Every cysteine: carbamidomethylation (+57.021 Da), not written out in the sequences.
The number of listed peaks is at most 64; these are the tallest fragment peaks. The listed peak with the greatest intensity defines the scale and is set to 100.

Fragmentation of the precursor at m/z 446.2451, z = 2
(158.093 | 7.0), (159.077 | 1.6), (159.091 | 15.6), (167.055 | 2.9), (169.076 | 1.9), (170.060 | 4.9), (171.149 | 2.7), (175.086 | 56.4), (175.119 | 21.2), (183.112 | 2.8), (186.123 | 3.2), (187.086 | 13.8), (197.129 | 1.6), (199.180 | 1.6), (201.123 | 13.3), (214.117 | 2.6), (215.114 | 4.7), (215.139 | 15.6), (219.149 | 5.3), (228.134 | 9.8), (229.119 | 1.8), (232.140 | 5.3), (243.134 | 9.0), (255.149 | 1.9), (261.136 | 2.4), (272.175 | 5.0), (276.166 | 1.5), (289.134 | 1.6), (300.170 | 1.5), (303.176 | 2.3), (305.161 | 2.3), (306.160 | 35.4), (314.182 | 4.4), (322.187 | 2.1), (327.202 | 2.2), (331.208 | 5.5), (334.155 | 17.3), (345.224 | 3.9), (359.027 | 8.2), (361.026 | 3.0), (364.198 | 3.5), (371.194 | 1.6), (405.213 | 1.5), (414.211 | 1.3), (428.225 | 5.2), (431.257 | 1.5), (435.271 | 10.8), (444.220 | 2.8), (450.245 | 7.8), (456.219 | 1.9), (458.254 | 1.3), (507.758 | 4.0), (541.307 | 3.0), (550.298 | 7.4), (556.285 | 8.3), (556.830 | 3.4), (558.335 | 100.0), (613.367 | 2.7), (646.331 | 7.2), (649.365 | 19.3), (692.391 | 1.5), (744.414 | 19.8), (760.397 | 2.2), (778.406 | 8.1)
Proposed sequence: FWLNVGR [0.99]
PTMs: none; Elemental formula: C43H62N12O9; Explained intensity: 51%; Species: Ruegeria pomeroyi; Neutral mass: 890.476 Da; Order not fixed by the main ion series: L3-N4
Peaks accounted for: y1 +R = 175.12; y2 +G = 232.14; y3 +V = 331.21; y5 +LN = 558.34; y6 +W = 744.41; b2 +FW = 334.16; y1-NH3 = 158.09; y2-NH3 = 215.11; y3-NH3 = 314.18; y4-NH3 = 428.23; y5-NH3 = 541.31; y6-NH3(2+) = 364.20; a2 = 306.16; int(NV-CO) = 186.12; int(NV) = 214.12; int(LN) = 228.13; int(WL-CO) = 272.18; int(WL) = 300.17; int(LNV) = 327.20; int(WLN) = 414.21; Imm-W = 159.09

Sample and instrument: Species in the dataset: Alteromonas macleodii and Ruegeria pomeroyi DSS-3. Proteins were subjected to digestion with trypsin. These spectra were measured on Orbitrap Fusion.